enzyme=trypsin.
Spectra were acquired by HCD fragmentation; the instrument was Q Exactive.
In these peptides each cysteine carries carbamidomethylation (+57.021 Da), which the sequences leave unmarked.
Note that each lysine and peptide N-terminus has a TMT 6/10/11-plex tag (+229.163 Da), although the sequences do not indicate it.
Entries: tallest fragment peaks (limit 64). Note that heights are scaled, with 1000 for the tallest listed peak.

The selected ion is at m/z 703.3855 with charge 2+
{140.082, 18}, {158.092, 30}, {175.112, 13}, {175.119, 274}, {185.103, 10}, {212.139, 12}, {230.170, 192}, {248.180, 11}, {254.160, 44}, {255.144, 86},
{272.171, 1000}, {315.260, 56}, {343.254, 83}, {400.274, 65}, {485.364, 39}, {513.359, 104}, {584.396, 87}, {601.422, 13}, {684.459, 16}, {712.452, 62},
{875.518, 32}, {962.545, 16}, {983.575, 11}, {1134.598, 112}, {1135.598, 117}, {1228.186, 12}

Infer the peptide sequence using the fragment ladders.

The precursor is at m/z 703.3855, its charge is 2+, and its neutral mass is 1404.756 Da.

b ions read from the N-terminal end; the starting point is a proton (1.007):
b1 343.254: +342.247 = L/I with the terminal +229.16
b2 400.274: +57.020 = G
b3 513.359: +113.085 = L/I
b4 584.396: +71.037 = A
b5 712.452: +128.056 = Q
b6 875.518: +163.066 = Y
b7 962.545: +87.027 = S
b9 1134.598: +172.053 = a gap (could be D + G, in either order)
The whole peptide (MH+ - H2O) lies 253.16 above the last b ion, matching a gap (could be P + R, in either order)

From these steps alone: LGLAQYS[172.053][253.16]. Mass does not tell L from I, so L stands for either.

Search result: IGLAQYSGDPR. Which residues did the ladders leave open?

The gap of 172.053 is GD, calculated 172.048.
The gap of 253.16 is PR, calculated 253.154.
Peptide mass: 1404.756 Da (calculated).

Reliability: confident
Labelled peaks:
y2 272.171
y1 175.119
whole tag 230.170
b9 iso1 1135.598
b9 1134.598
b3 513.359
b4 584.396
y2-NH3 255.144
b1 343.254
b2 400.274
b5 712.452
a1 315.260
y2-H2O 254.160
a3 485.364
b6 875.518
y1-NH3 158.092
b7 962.545
a5 684.459